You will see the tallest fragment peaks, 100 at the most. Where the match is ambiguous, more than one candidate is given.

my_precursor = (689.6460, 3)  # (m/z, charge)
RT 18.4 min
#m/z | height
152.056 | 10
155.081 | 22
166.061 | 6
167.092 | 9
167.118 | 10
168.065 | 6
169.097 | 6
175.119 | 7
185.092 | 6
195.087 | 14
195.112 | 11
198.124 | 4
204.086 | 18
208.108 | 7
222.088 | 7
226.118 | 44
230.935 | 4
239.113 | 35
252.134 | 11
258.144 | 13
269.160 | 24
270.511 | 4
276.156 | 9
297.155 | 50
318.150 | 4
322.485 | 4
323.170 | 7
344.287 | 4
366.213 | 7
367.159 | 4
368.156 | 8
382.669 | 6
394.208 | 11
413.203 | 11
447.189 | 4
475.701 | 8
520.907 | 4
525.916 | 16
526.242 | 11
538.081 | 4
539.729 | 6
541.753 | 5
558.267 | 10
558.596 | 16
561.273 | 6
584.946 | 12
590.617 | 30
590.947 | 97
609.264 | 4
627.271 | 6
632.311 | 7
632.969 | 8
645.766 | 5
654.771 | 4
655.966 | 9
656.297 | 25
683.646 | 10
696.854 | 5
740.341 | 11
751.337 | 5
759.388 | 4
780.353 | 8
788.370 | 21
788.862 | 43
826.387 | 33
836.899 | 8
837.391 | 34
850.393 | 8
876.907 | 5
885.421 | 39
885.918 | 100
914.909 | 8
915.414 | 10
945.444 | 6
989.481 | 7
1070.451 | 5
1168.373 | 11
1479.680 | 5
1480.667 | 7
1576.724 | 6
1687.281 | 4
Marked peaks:
276.156,y2 +EK
759.388,y7
989.481,y9 +TE
850.393,y16²⁺
914.909,y17²⁺ +E
655.966,y18³⁺ +H
239.113,b2 +TH
368.156,b3 +E
627.271,b6 +TSA
382.669,b7²⁺ +H
447.189,b8²⁺ +E
475.701,b9²⁺ +G
539.729,b10²⁺ +Q
654.771,b12²⁺ +TE
258.144,y2-H2O
609.264,b6-H2O
645.766,b12-H2O²⁺
683.646,prec-H2O³⁺
915.414,y17²⁺ M+1
Peptide candidates:
#1 THETSAHEGQTEAPSIDEK (90%)
Mods: none; Formula: C84H131N25O36; Share of listed intensity explained: 15%; Cleavage: one end was not made by the enzyme; Order not fixed by the main ion series: T4-A6, T11-E12, A13-D17, E18-K19

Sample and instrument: The proteins underwent trypsin digestion. Fragmentation = HCD.